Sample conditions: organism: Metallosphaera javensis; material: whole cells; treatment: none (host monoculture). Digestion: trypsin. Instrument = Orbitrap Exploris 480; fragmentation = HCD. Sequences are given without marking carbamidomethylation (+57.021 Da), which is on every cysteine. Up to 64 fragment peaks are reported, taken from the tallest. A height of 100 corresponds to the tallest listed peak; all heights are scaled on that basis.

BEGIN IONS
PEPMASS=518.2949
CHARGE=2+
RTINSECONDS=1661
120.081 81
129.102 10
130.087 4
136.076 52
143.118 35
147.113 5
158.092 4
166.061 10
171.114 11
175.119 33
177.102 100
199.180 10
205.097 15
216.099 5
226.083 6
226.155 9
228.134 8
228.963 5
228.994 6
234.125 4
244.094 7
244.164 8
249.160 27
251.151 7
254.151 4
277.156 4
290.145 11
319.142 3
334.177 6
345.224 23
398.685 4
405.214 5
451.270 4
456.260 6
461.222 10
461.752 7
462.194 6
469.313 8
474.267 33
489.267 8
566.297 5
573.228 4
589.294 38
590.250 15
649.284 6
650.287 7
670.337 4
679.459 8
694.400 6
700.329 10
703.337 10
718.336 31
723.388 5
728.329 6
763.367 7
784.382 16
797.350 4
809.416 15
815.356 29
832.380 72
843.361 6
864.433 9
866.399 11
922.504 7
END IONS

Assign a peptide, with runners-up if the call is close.
ILDKDLYR 99%

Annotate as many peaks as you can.
- 136.076: immonium Y
- 158.092: y1-NH3+
- 175.119: y1+
- 199.180: a2+
- 405.214: y6++
- 451.270: y3+
- 461.752: y7++
- 566.297: y4+
- 694.400: y5+
- 809.416: y6+
- 922.504: y7+

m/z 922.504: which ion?
That peak, m/z 922.504, is y7+: the last 7 residues (LDKDLYR), charge 1+.

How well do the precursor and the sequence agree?
The calculated m/z equals 518.2953; accordingly, the error equals -0.8 ppm.

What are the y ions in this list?
y1, y3, y4, y5, y6 and y7.

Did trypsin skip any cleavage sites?
Number missed: 1, directly after K4.